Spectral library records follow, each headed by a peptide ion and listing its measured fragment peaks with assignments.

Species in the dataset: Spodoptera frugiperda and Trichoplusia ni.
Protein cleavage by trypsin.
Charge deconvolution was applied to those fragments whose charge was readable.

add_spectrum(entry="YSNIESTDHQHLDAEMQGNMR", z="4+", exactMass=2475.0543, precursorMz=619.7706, mz_array=[2111.929, 1998.837, 1980.816, 1963.821, 1869.795, 1852.783, 1740.747, 1722.730, 1611.706, 1577.681, 1566.693, 1540.668, 1523.641, 1490.647, 1377.605, 1312.556, 1302.571, 1301.587, 1290.571, 1263.537, 1263.527, 1164.504, 1134.485, 1063.458, 1051.426, 1047.449, 1040.527, 1005.429, 948.411, 937.397, 934.409, 926.399, 877.465, 865.364, 790.438, 736.323, 733.414, 706.296, 698.280, 634.342, 605.282, 588.259, 477.224, 472.184, 460.197, 450.236, 420.203, 418.267, 365.145, 346.136, 315.165, 270.145, 251.103, 234.144, 228.134, 223.108, 202.082, 201.087, 200.140, 178.235, 178.087, 175.120, 173.092, 136.076], intensity_array=[10, 52, 37, 7, 58, 14, 41, 12, 17, 14, 14, 15, 7, 11, 12, 4, 6, 7, 7, 6, 12, 8, 9, 13, 28, 6, 15, 4, 4, 6, 5, 4, 36, 11, 24, 42, 8, 4, 4, 23, 66, 27, 84, 5, 4, 5, 5, 5, 9, 9, 5, 5, 13, 5, 5, 26, 17, 10, 20, 5, 7, 9, 6, 100], ion=["y18", "y17", "y17-H2O", "", "y16", "y16-NH3", "b15", "b15-H2O", "b14", "", "y13", "b13", "b13-NH3", "", "", "b11", "", "y11", "", "", "", "y10", "", "", "y9", "b9", "", "", "", "", "", "y16-H2O++", "", "y7", "", "y6", "", "", "", "", "y5", "b10++", "y4", "", "y4-NH3", "", "y3", "", "b3", "", "int. SNI", "", "b2", "", "int. NI", "a2", "int. SN", "int. AE", "int. NI-CO", "", "", "y1", "int. AE-CO", "immonium Y"])
Confidence in the match: high